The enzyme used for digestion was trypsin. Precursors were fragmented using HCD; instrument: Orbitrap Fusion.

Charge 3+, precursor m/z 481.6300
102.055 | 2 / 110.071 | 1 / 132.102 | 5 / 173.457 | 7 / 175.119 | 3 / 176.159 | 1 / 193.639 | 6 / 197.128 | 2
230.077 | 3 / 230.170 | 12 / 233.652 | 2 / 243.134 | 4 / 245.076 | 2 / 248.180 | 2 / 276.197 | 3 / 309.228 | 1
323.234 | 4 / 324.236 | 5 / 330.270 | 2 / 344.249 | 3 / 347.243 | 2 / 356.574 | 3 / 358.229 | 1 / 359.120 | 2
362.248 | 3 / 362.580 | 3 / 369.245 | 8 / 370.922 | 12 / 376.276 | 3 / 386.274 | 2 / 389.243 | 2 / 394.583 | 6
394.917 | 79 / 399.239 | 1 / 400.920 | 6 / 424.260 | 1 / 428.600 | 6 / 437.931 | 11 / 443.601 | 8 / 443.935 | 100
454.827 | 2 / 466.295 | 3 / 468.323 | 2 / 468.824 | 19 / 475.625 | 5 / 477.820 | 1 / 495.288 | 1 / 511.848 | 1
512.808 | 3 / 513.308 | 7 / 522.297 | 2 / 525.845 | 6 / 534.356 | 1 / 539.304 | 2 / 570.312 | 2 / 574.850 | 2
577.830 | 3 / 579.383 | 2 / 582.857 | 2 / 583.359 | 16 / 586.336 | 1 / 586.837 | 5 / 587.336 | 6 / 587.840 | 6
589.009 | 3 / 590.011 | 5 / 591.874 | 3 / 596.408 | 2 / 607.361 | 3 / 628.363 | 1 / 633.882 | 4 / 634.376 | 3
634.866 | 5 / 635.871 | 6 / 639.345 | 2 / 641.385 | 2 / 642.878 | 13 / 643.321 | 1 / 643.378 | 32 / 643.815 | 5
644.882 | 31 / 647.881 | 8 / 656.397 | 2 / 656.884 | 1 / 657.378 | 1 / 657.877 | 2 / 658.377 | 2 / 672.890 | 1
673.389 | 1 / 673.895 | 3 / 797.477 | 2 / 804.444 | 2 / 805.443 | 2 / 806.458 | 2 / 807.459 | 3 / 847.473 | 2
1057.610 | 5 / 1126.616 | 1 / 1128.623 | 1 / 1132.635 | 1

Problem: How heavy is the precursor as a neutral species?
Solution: The calculation (m/z − 1.00728) × 3 returns 1441.868 Da.

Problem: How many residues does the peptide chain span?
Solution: 8 residues in total.

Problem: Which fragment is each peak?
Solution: {"y1": 132.102, "y5": 847.473, "y7": 1057.610, "b1": 386.274, "b1^2": 193.639, "b3": 596.408, "b5^2": 534.356, "b6^2": 591.874, "b7^2": 656.397, "y2-H2O": 243.134, "b2-NH3": 466.295, "b2-NH3^2": 233.652, "b3-NH3": 579.383, "b4-NH3^2": 468.824, "b5-NH3^2": 525.845, "b6-NH3^2": 583.359, "b7-NH3^2": 647.881, "precursor-H2O^3": 475.625, "imm(E)": 102.055, "intact tag": 230.170}

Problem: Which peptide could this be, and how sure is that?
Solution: (+229.16)-RPLK(+229.16)NDEL [90%]

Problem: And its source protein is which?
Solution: Hypoxia up-regulated protein 1 (HYOU1, Q9Y4L1), residues 992 to 999.